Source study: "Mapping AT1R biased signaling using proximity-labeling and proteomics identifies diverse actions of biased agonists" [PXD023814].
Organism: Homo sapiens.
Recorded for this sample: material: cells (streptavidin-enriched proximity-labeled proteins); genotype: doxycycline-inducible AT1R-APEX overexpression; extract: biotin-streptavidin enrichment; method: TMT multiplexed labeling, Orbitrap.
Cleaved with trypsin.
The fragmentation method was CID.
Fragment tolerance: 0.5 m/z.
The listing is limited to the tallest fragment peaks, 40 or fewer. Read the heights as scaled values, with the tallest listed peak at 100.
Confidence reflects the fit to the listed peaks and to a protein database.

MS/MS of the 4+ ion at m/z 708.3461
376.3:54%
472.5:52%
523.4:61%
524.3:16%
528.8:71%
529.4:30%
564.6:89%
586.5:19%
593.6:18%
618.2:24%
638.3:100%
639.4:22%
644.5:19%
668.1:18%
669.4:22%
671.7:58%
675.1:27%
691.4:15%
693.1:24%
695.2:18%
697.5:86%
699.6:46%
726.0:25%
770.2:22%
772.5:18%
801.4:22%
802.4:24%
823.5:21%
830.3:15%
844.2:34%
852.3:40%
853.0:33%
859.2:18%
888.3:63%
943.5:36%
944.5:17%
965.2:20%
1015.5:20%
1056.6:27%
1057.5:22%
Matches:
1. (+229.16)-WMAPEVIAC(+57.02)DENPDATYDFK(+229.16) | probable
Mods: a TMT 6/10/11-plex tag on the N-terminus, carbamidomethylation on C9 and a TMT 6/10/11-plex tag on K20
Formula: C121[13C]8H190N26[15N]2O39S2
Precursor error: +5.6 ppm
Bond coverage: 11 of 19
Cleavage: one end was not made by the enzyme
Order not fixed by the main ion series: W1-A3, P4-V6, D10-N12, P13-A15
Interpreted peaks: 376.3 [y1] | 523.4 [y2] | 638.3 [y3] | 801.4 [y4] | 772.5 [y11 2+] | 852.3 [y12 2+] | 888.3 [y13 2+] | 618.2 [b3] | 943.5 [b6] | 1056.6 [b7] | 823.5 [b12 2+] | 965.2 [b15 2+] | 1015.5 [b16 2+] | 524.3 [y2 iso1] | 639.4 [y3 iso1] | 1057.5 [b7 iso1]